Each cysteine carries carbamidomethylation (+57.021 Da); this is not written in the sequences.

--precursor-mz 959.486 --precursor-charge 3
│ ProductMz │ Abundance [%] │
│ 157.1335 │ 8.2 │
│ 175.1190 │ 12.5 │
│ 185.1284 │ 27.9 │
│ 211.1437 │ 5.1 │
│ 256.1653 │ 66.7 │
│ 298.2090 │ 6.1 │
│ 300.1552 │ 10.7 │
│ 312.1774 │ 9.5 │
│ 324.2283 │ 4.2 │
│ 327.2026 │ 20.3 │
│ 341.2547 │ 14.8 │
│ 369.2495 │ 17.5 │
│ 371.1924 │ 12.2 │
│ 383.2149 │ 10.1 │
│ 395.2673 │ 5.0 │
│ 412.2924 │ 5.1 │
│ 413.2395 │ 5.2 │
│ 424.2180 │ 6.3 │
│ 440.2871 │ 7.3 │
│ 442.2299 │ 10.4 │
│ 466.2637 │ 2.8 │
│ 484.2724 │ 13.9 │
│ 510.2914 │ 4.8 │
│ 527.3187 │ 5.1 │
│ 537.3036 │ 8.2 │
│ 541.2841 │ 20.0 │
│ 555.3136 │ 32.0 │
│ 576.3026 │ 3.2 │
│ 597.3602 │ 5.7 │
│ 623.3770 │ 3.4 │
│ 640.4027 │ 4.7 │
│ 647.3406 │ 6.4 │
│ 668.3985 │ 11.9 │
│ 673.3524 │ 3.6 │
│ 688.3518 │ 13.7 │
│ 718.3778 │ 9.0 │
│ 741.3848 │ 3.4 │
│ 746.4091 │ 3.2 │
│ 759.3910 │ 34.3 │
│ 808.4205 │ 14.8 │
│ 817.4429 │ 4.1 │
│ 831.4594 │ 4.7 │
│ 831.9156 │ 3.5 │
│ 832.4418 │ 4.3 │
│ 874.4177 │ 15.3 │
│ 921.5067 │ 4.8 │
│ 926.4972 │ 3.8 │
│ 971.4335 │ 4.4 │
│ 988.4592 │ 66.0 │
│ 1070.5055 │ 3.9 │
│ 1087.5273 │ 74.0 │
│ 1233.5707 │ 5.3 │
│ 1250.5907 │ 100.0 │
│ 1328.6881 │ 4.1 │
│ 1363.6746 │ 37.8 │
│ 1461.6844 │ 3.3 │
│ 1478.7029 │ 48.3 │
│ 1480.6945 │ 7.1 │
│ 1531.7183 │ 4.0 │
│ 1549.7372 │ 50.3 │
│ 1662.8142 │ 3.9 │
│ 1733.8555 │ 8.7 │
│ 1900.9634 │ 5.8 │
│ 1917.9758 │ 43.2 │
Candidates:
1) LRLNEDGKPYVTDNSNYIVDLYFK: low
2) VVGNQGGVATPSHRVAGNQEGAASYRHR picked at isotope +1: very low
Another sequence also explains some of the peaks.
Neutral mass: 2875.436 Da
Fragment ions for the leading candidate: 688.3518 is y11++ | 741.3848 is b6+ | 371.1924 is b6++ | 926.4972 is b8+ | 808.4205 is b14++ | 1087.5273 is b19-H2O++

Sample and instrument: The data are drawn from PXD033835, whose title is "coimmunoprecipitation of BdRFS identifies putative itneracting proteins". Derived from Brachypodium distachyon. The sample: material: leaf; health: healthy; extract: co-immunoprecipitation eluate, in-gel trypsin digest. Protein digestion was performed with trypsin. Acquisition instrument: Q Exactive HF. The software merged each recognised isotope cluster into one peak at charge 1.